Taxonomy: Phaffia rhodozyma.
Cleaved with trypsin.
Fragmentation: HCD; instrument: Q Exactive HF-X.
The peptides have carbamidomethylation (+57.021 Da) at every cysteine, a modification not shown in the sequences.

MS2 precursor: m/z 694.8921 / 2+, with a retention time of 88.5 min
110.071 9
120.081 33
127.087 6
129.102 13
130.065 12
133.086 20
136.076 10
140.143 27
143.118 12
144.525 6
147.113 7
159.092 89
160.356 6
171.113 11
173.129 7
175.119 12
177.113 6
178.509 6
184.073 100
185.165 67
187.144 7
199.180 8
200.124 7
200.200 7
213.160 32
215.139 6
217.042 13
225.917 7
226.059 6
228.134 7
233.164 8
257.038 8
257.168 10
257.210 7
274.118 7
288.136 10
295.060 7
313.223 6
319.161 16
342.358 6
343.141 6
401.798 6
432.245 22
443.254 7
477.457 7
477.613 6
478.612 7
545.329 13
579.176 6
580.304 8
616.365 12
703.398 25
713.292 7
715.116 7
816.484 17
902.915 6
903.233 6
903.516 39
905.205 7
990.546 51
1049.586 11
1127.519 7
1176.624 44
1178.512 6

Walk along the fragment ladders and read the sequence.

The precursor sits at m/z 694.8921 with charge 2+, so the neutral mass is 1387.770 Da.

The y ladder begins at 19.018 (water plus a proton) and is read from the C-terminus:
y1 147.113: +128.095 = K
y3 319.161: +172.048 = a gap that could be D + G
y4 432.245: +113.084 = L/I
y5 545.329: +113.084 = L/I
y6 616.365: +71.036 = A
y7 703.398: +87.033 = S
y8 816.484: +113.086 = L/I
y9 903.516: +87.032 = S
y10 990.546: +87.030 = S
y11 1176.624: +186.078 = W
Remainder from the last y ion to MH+: 212.15 = a gap that could be L/I + V

Result: <gap 212.15>WSSLSALL<gap 172.048>K, incomplete where a mass is shown. Each L may be isoleucine.

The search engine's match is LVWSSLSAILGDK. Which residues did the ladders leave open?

LV weighs 212.152, for the gap of 212.15.
GD weighs 172.048, for the gap of 172.048.
Peptide mass: 1387.771 Da (calculated).

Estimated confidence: 99%
Fragment ions: y1-H2O (129.102) | LG-CO internal (143.118) | y1 (147.113) | imm. W (159.092) | LG internal (171.113) | a2 (185.165) | b2 (213.160) | WS internal (274.118) | y3 (319.161) | y4 (432.245) | y9-H2O 2+ (443.254) | y5 (545.329) | y11-NH3 2+ (580.304) | y6 (616.365) | y7 (703.398) | y8 (816.484) | y9 (903.516) | y10 (990.546) | y11 (1176.624)